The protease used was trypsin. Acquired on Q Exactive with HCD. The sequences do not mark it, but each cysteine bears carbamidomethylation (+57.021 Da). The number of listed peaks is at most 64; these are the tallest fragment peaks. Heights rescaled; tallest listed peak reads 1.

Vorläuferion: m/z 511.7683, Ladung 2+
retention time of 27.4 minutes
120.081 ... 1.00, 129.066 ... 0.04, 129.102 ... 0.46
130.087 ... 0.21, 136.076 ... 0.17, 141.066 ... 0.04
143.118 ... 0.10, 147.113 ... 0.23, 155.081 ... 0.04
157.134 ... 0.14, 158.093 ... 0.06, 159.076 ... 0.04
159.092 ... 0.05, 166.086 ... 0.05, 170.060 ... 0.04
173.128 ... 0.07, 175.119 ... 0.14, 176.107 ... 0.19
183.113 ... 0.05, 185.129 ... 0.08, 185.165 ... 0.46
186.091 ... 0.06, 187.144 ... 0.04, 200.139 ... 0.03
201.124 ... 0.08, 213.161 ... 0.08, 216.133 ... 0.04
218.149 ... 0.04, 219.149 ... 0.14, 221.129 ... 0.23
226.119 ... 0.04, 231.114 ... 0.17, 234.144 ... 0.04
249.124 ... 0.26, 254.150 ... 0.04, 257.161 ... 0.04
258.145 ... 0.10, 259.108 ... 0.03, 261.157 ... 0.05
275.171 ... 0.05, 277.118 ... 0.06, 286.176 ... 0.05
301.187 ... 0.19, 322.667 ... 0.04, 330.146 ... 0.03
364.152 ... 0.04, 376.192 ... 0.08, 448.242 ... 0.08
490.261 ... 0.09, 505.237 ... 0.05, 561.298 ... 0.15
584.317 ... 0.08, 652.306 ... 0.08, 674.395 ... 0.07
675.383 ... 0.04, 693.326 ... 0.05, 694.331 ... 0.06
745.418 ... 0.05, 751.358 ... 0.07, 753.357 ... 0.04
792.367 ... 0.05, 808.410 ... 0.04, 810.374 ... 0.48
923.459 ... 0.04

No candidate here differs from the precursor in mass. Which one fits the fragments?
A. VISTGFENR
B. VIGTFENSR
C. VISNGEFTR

Pick B, VIGTFENSR. Per candidate, the matched b and y ions number 4 for A, 8 for B and 4 for C.

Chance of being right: 0.99
Assigned peaks: {"y1": 175.119, "y3": 376.192, "y4": 505.237, "y5": 652.306, "y6": 753.357, "y7": 810.374, "y8": 923.459, "b2": 213.161, "y1-NH3": 158.093, "y7-H2O": 792.367, "a2": 185.165, "imm F": 120.081}